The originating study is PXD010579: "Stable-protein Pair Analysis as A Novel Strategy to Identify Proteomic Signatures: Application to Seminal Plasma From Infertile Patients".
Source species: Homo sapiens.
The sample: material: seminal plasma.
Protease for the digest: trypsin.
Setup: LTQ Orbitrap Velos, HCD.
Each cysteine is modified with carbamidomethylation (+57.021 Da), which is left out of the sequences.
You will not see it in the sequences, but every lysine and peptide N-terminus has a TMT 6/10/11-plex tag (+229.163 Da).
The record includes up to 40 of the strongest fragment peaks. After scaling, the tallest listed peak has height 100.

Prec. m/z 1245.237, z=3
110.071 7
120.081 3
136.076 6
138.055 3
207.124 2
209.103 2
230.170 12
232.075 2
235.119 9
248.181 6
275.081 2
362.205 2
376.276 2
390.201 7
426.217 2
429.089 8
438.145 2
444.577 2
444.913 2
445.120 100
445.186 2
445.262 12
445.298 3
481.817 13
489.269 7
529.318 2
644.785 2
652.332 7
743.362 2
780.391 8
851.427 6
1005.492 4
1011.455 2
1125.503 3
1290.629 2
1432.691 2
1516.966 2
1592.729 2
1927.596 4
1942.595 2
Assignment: CVYQACNYEETFPHICAALGDYVHACSLR (prob. 90%)
Modified residues: only the fixed ones
Monoisotopic mass: 3732.6785 Da
From protein: Mucin-6 (MUC6, Q6W4X9)
Residues: 618-646
Species: Homo sapiens
Measured neutral mass: 3732.689 Da
Matched peaks: 110.071 H immonium, 120.081 F immonium, 136.076 Y immonium, 230.170 tag ion, 362.205 a(1), 390.201 b(1), 438.145 internal CNY, 489.269 b(2), 652.332 b(3), 743.362 y(6), 780.391 b(4), 851.427 b(5), 1005.492 y(8), 1011.455 b(6), 1125.503 b(7), 1290.629 y(11), 1432.691 y(13), 1592.729 y(14)